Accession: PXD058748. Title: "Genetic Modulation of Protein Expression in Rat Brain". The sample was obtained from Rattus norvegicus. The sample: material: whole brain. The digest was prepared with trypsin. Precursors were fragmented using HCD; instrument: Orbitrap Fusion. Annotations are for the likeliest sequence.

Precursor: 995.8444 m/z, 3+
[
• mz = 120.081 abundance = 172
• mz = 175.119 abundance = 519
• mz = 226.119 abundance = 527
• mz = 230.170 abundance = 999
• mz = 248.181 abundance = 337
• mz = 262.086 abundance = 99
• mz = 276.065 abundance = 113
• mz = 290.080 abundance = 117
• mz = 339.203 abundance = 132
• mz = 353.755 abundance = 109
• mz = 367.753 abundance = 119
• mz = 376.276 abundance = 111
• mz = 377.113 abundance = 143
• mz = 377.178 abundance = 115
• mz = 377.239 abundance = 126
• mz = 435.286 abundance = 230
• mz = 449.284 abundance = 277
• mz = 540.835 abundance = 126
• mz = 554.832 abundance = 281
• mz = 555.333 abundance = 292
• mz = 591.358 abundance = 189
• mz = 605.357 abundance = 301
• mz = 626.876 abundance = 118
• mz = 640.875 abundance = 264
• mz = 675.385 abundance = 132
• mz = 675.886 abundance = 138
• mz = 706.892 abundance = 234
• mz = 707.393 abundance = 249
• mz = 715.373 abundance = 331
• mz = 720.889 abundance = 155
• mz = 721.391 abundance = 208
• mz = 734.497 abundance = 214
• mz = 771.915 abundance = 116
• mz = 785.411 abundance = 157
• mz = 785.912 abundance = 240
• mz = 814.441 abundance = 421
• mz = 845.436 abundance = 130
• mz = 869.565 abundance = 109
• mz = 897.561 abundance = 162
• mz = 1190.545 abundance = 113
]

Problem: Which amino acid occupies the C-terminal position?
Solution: R, that is, arginine.

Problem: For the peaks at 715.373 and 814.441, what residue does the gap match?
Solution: Gap: 99.068 | Match: valine (V) | Residue mass: 99.068

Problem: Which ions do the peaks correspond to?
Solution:
| m/z | ion |
|---|---|
| 175.119 | y1 +R |
| 377.178 | y3 +SD |
| 715.373 | y6 +PQI |
| 814.441 | y7 +V |
| 1190.545 | y10 +TC[Carbamidomethyl]D |
| 377.239 | b1 +[TMT6plex]-F |
| 734.497 | b2 +K[TMT6plex] |
| 367.753 | b2(2+) |
| 897.561 | b3 +Y |
| 449.284 | b3(2+) |
| 554.832 | b5(2+) +PN |
| 605.357 | b6(2+) +T |
| 640.875 | b7(2+) +A |
| 720.889 | b8(2+) +C[Carbamidomethyl] |
| 785.411 | b9(2+) +E |
| 869.565 | a3 |
| 226.119 | int. PQ |
| 262.086 | int. TC[Carbamidomethyl] |
| 276.065 | int. C[Carbamidomethyl]D |
| 290.080 | int. C[Carbamidomethyl]E |
| 339.203 | int. PQI |
| 377.113 | int. TC[Carbamidomethyl]D |
| 120.081 | Imm-F |
| 230.170 | intact tag |
| 555.333 | b5(2+) iso1 |
| 721.391 | b8(2+) iso1 |
| 785.912 | b9(2+) iso1 |

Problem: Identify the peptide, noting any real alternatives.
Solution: [TMT6plex]-FK[TMT6plex]YPNTAC[Carbamidomethyl]ELLTC[Carbamidomethyl]DVPQISDR, probability 0.99

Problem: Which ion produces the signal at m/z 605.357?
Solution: The ion observed at m/z 605.357 is b6(2+). It represents the first 6 residues (FKYPNT), charge 2+.